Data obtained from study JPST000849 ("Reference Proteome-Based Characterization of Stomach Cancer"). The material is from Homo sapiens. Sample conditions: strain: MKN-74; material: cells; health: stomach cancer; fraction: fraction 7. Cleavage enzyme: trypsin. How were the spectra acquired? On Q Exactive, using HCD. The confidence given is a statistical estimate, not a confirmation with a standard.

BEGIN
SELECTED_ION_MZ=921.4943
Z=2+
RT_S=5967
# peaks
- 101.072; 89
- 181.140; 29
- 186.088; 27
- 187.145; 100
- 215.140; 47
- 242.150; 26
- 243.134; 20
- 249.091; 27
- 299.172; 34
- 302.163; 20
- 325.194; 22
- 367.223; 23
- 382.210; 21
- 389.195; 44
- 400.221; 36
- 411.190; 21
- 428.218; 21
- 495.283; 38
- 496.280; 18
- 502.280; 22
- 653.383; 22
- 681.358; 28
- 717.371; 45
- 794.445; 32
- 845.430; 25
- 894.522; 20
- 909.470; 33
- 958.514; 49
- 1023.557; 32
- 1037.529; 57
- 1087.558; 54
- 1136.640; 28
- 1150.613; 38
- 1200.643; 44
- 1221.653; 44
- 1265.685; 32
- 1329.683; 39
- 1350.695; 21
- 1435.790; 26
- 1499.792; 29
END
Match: TLQGLEIELQSQLSM(ox)K(+8) (75%); alternatively TIQGLEIELQSQLSM(ox)K(+8) (25%)
Mass alone cannot separate the I and L versions.
Observed mass: 1840.974 Da
Peak labels (first sequence): 187.15: a2; 101.07: imm(Q); 1087.56: y9; 958.51: y8; 215.14: b2; 717.37: y6; 1200.64: y10; 389.20: y3; 1329.68: y11; 400.22: b4; 299.17: int(LQG); 1265.69: y11-CH4SO; 1023.56: y9-CH4SO; 1499.79: y13; 1136.64: y10-CH4SO; 186.09: int(QG); 242.15: int(LQ); 1435.79: b13-H2O; 845.43: y7; 502.28: y4; 428.22: int(QGLE); 382.21: b4-H2O; 302.16: y2; 243.13: int(LE); 894.52: y8-CH4SO; 496.28: b5-NH3